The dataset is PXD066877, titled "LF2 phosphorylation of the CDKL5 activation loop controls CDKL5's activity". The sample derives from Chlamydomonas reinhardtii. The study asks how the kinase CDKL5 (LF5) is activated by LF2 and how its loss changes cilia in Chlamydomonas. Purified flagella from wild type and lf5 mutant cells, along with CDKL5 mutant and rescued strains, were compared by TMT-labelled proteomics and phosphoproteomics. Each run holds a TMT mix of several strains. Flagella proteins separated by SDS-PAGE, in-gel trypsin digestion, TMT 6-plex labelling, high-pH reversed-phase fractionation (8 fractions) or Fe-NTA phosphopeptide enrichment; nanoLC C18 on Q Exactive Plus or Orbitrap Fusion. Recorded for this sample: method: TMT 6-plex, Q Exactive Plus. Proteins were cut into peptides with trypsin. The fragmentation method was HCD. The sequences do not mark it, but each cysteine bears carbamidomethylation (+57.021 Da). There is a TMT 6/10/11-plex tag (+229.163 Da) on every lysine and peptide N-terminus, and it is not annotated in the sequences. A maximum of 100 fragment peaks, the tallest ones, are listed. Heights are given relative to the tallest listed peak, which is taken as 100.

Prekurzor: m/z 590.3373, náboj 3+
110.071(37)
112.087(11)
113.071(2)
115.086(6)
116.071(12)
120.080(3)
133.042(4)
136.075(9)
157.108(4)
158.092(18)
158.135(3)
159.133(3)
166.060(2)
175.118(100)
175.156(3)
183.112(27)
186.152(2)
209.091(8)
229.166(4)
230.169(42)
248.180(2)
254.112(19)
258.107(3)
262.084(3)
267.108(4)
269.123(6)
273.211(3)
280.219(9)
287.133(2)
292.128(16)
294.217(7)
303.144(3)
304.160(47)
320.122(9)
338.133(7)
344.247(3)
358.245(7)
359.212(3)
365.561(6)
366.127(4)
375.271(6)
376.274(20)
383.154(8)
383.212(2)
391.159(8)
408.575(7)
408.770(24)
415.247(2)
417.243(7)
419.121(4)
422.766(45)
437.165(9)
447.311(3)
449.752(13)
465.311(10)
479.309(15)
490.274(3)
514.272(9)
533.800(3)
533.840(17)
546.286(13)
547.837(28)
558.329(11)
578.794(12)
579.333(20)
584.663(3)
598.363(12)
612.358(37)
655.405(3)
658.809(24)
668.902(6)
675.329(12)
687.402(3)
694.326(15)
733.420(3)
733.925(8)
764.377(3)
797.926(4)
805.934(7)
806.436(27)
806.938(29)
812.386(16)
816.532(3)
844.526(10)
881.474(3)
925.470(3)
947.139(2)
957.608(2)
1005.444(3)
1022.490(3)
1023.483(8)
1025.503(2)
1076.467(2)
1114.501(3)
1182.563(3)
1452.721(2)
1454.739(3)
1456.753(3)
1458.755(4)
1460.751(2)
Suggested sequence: KQEIHEIEER
Estimated confidence: 0.99
Molecular formula: C71[13C]8H131N19[15N]2O24 | Mass error: +0.9 ppm | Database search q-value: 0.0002 | Observed mass: 1767.990 Da | Order not fixed by the main ion series: none
Fragment annotation: Imm-H 110.071, Imm-R-NH3 112.087, y1-H2O 157.108, y1-NH3 158.092, y1 175.118, intact tag 230.169, internal-QE 258.107, internal-HE 267.108, y2-NH3 287.133, b1²⁺ 294.217, y2 304.160, b2²⁺ 358.245, b3²⁺ 422.766, b4²⁺ 479.309, y4 546.286, b5²⁺ 547.837, precursor-NH3³⁺ 584.663, b6²⁺ 612.358, b7²⁺ 668.902, y5 675.329, b8²⁺ 733.420, y6 812.386, a3 816.532, b3 844.526, y7 925.470, b4 957.608, y9 1182.563